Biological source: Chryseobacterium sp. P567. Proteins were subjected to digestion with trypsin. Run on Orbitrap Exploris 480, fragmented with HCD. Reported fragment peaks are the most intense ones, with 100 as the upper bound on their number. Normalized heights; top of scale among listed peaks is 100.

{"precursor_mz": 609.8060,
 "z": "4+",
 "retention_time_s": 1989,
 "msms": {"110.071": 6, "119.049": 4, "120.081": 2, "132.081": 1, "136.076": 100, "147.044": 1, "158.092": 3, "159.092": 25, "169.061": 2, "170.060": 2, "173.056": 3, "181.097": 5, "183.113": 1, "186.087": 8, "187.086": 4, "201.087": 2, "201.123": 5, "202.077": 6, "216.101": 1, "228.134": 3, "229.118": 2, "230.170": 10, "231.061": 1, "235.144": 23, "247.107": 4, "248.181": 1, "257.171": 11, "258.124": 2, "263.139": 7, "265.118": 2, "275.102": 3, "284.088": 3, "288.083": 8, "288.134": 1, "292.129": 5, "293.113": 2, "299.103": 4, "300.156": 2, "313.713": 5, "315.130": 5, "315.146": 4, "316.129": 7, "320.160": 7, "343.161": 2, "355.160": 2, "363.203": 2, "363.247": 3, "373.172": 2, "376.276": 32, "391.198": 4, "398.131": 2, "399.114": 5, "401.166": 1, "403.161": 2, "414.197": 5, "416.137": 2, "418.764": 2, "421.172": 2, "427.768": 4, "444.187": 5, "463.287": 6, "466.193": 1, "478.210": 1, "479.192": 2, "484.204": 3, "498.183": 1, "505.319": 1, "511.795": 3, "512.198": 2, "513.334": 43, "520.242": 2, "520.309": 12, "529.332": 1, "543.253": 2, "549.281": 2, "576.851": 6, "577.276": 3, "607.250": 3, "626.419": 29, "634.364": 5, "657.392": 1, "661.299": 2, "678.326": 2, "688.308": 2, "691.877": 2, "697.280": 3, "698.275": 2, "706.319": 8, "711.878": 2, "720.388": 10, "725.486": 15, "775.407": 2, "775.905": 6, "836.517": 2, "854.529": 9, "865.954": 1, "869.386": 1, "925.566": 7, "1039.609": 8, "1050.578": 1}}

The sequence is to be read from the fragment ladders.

The precursor is at m/z 609.8060, its charge is 4+, and its neutral mass is 2435.195 Da.

y series read C-terminus first; origin at water plus a proton (19.018):
y1 376.276: +357.258 = K(+229.16)
y2 513.334: +137.058 = H
y3 626.419: +113.085 = L/I
y4 725.486: +99.067 = V
y5 854.529: +129.043 = E
y6 925.566: +71.037 = A
y7 1039.609: +114.043 = N
From the last y ion to the intact peptide (MH+): 1396.59 = residues left unassigned

The b ladder begins at 1.007 (a proton) and is read from the N-terminus:
b2 263.139: +262.132 = maybe V + Y; order not shown
b3 320.160: +57.021 = G
b4 391.198: +71.038 = A
b5 577.276: +186.078 = W
b6 706.319: +129.043 = E
b7 869.386: +163.067 = Y

Between the cleavages of b 869.386 and y 1039.609, by the precursor mass: 528.21 = residues left unassigned

Combined: <gap 262.132>GAWEY<gap 528.21>NAEVLHK[+229.1629]. These steps give only the mass of each gap. Each L may be isoleucine.

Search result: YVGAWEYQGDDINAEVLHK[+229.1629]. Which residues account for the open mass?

The gap of 262.132 is YV, calculated 262.132.
The gap of 528.21 is QGDDI, calculated 528.218.
The whole peptide comes to 2435.196 Da, against 2435.195 measured.

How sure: 0.99
Fragment ions: 136.076: immonium Y; 513.334: y2+; 376.276: y1+; 626.419: y3+; 159.092: immonium W; 235.144: a2+; 725.486: y4+; 520.309: y7++; 257.171: y2++; 230.170: cleaved tag; 720.388: y11++; 854.529: y5+; 706.319: b6+; 1039.609: y7+; 288.083: GDD internal; 186.087: QG internal; 316.129: WE internal; 925.566: y6+; 320.160: b3+; 263.139: b2+; 110.071: immonium H; 775.905: y12-NH3++; 463.287: y6++; 576.851: y8++; 292.129: YQ internal; 201.123: DI-CO internal; 414.197: DINA internal; 315.130: NAE internal; 634.364: y9++; 313.713: y3++; 444.187: GAWE internal; 315.146: GAW internal; 391.198: b4+; 427.768: y5++; 607.250: WEYQ internal; 363.247: y4++; 577.276: b5+; 228.134: IN internal; 275.102: EY-H2O internal; 173.056: GD internal; 158.092: QG-CO internal; 511.795: y7-NH3++; 479.192: WEY internal; 678.326: a6+; 363.203: a4+; 549.281: a5+; 265.118: EY-CO internal; 691.877: y10++; 258.124: AW internal; 229.118: DI internal; 343.161: DIN internal; 300.156: AEV internal; 688.308: b6-H2O+; 836.517: y5-H2O+; 711.878: y11-NH3++; 201.087: AE internal; 418.764: y5-H2O++; 775.407: y12-H2O++; 403.161: EYQ-H2O internal; 421.172: EYQ internal; 293.113: EY internal; 231.061: DD internal; 288.134: WE-CO internal; 401.166: GDDI internal; 865.954: y13++; 869.386: b7+